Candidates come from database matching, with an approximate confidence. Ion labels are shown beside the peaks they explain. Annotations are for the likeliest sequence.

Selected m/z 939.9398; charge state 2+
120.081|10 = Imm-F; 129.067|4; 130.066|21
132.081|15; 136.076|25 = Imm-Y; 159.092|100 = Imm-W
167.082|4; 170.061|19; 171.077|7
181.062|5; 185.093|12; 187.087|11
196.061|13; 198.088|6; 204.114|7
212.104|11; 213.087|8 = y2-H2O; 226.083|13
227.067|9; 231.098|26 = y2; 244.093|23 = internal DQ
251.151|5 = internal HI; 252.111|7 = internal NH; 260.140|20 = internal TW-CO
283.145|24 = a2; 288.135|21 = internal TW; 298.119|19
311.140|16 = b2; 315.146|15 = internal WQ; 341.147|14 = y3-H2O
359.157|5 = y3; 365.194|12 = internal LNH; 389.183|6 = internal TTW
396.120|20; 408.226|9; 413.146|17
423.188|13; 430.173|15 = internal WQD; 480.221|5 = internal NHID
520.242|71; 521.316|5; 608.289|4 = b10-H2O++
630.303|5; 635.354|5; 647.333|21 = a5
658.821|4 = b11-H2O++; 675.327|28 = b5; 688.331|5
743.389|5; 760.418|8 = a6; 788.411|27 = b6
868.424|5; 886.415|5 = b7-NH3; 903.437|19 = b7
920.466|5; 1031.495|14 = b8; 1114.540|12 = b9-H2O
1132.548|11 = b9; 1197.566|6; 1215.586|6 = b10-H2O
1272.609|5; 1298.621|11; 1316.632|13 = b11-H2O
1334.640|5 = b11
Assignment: YFLNHIDQTTTWQDP (prob. 99%)
Modified residues: none
Calculated monoisotopic mass: 1877.8584 Da
Organism: Homo sapiens
Neutral mass: 1877.865 Da
Order not shown by the fragments: Y1-F2, L3-H5, D14-P15

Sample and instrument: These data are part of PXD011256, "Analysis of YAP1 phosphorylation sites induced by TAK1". The sample comes from Homo sapiens. The digesting enzyme was trypsin. Instrument: LTQ Orbitrap Elite (fragmentation by HCD).